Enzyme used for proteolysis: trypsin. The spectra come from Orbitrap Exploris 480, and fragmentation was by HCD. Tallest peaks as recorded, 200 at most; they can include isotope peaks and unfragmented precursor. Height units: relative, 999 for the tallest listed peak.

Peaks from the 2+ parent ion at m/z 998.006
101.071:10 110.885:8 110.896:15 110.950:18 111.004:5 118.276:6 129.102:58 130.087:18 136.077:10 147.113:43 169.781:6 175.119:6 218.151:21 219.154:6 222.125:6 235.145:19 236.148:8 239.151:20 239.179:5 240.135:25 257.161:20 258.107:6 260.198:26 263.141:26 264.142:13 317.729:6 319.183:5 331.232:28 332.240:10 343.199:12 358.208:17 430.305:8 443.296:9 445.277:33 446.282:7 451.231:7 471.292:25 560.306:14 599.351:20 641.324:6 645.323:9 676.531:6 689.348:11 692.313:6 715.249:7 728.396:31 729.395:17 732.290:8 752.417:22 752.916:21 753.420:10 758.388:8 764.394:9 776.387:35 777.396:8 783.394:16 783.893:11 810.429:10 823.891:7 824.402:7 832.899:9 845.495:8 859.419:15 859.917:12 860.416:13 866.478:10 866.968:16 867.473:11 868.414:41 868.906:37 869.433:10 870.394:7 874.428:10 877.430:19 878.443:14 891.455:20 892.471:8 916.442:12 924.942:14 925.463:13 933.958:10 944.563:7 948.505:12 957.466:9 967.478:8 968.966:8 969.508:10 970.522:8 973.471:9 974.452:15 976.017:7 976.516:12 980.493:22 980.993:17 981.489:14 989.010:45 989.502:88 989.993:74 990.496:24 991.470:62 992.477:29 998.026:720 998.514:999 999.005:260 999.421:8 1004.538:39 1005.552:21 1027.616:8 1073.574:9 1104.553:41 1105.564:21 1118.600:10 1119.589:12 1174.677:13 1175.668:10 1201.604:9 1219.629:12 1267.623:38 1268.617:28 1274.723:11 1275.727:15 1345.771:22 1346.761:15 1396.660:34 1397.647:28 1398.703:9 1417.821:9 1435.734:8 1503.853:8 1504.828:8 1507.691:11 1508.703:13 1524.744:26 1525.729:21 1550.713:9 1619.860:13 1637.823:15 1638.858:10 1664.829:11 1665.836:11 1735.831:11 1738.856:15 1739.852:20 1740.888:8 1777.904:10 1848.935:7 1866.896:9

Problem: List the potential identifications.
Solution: KQTLQEYINTSEDNAIK
Match probability: 99%

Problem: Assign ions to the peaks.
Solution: 147.11 is y1, 260.20 is y2, 331.23 is y3, 445.28 is y4, 560.31 is y5, 689.35 is y6, 776.39 is y7, 877.43 is y8, 991.47 is y9, 1104.55 is y10, 1267.62 is y11, 1396.66 is y12, 1524.74 is y13, 1637.82 is y14, 1738.86 is y15, 1866.90 is y16, 933.96 is y16^2, 257.16 is b2, 358.21 is b3, 471.29 is b4, 599.35 is b5, 728.40 is b6, 891.46 is b7, 1004.54 is b8, 1118.60 is b9, 1219.63 is b10, 1435.73 is b12, 1550.71 is b13, 832.90 is b14^2, 1735.83 is b15, 868.41 is b15^2, 1848.94 is b16, 924.94 is b16^2, 129.10 is y1-18, 130.09 is y1-17, 859.42 is y8-18, 973.47 is y9-18, 974.45 is y9-17, 1507.69 is y13-17, 925.46 is y16-17^2, 239.15 is b2-18, 240.14 is b2-17, 874.43 is b7-17, 1201.60 is b10-18, 645.32 is b11-17^2, 823.89 is b14-18^2, 916.44 is b16-17^2, 443.30 is a4, 989.01 is p-18^2, 989.50 is p-17^2, 258.11 is internal QE, 343.20 is internal QTL, 101.07 is Imm-Q, 136.08 is Imm-Y, 446.28 is y4 iso1, 729.40 is b6 iso1, 777.40 is y7 iso1, 860.42 is y8-18 iso1, 992.48 is y9 iso1, 1105.56 is y10 iso1, 1268.62 is y11 iso1, 1508.70 is y13-17 iso1, 1739.85 is y15 iso1

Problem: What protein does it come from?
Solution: DUF4301 domain-containing protein (Celly_1009, F0RE76, Cellulophaga lytica), residues 99 to 115.

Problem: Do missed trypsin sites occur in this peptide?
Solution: It contains 1, located after K1.

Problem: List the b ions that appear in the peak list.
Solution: b2, b3, b4, b5, b6, b7, b8, b9, b10, b12, b13, b14, b15 and b16.

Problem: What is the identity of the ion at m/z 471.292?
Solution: The peak at m/z 471.292 is b4: the first 4 residues (KQTL), charge 1+.